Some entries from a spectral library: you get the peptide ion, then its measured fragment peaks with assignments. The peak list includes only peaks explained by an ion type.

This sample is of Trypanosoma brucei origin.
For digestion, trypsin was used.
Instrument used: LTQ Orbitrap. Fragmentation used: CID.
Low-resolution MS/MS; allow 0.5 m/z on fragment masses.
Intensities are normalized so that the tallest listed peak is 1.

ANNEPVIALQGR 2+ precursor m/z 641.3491
853.67; 1.000 <y8>
429.16; 0.350 <b4>
544.47; 0.338 <y5>
632.44; 0.240 <precursor-H2O(2+)>
738.64; 0.224 <b7>
360.39; 0.201 <y3>
473.39; 0.167 <y4>
412.10; 0.163 <b4-NH3>
1050.46; 0.153 <b10>
657.53; 0.125 <y6>
922.47; 0.122 <b9>
809.40; 0.112 <b8>
982.75; 0.108 <y9>
1096.78; 0.095 <y10>
792.46; 0.094 <b8-NH3>
625.51; 0.092 <b6>
1033.58; 0.077 <b10-NH3>
232.20; 0.068 <y2>
548.96; 0.063 <y10(2+)>
608.39; 0.056 <b6-NH3>
401.14; 0.047 <a4>
Confidence: secure

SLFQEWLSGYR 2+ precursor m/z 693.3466
482.35; 1.000 <y4>
593.58; 0.842 <y9(2+)>
395.29; 0.582 <y3>
684.23; 0.571 <precursor-H2O(2+)>
904.47; 0.534 <b7>
991.57; 0.477 <b8>
781.47; 0.451 <y6>
1211.46; 0.330 <b10>
791.27; 0.314 <b6>
595.45; 0.311 <y5>
910.63; 0.293 <y7>
605.51; 0.275 <b5>
1038.48; 0.180 <y8>
973.45; 0.147 <b8-H2O>
1185.63; 0.128 <y9>
596.65; 0.127 <y5 iso1>
1212.50; 0.127 <b10 iso1>
887.49; 0.116 <b7-NH3>
974.27; 0.112 <b8-H2O iso1>
483.39; 0.110 <y4 iso1>
782.55; 0.108 <y6 iso1>
1048.62; 0.108 <b9>
911.49; 0.103 <y7 iso1>
905.55; 0.090 <b7 iso1>
1194.66; 0.086 <b10-NH3>
396.34; 0.084 <y3 iso1>
Confidence: secure

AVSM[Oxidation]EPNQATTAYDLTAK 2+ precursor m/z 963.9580
1393.64; 1.000 <y13>
878.97; 0.738 <y16(2+)>
1054.60; 0.227 <y10>
1522.73; 0.210 <y14>
882.58; 0.185 <y8>
835.59; 0.148 <y15(2+)>
944.53; 0.138 <b9>
710.48; 0.137 <y6>
781.47; 0.125 <y7>
1380.62; 0.123 <b13>
534.31; 0.119 <b5>
870.02; 0.107 <y16-H2O(2+)>
873.27; 0.105 <b8>
1608.49; 0.099 <b15>
547.33; 0.097 <y5>
983.61; 0.088 <y9>
1045.39; 0.081 <b10>
1182.62; 0.074 <y11>
1217.44; 0.072 <b12>
1495.50; 0.070 <b14>
1146.52; 0.067 <b11>
432.39; 0.058 <y4>
1362.60; 0.057 <b13-H2O>
1128.60; 0.056 <b11-H2O>
762.02; 0.050 <y14(2+)>
697.54; 0.045 <y13(2+)>
1199.42; 0.045 <b12-H2O>
856.43; 0.043 <b8-NH3>
927.33; 0.040 <b9-NH3>
1376.52; 0.039 <y13-NH3>
1027.51; 0.038 <b10-H2O>
Confidence: secure

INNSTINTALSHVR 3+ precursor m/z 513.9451
657.13; 1.000 <y12(2+)>
714.09; 0.421 <y13(2+)>
600.08; 0.226 <y11(2+)>
648.20; 0.183 <y12-H2O(2+)>
556.51; 0.135 <y10(2+) or b11-H2O(2+)>
228.17; 0.090 <b2>
498.52; 0.061 <y4>
611.63; 0.056 <y5>
481.45; 0.055 <y4-NH3>
897.65; 0.047 <y8>
393.32; 0.045 <y3-H2O>
449.56; 0.037 <y8(2+)>
Confidence: secure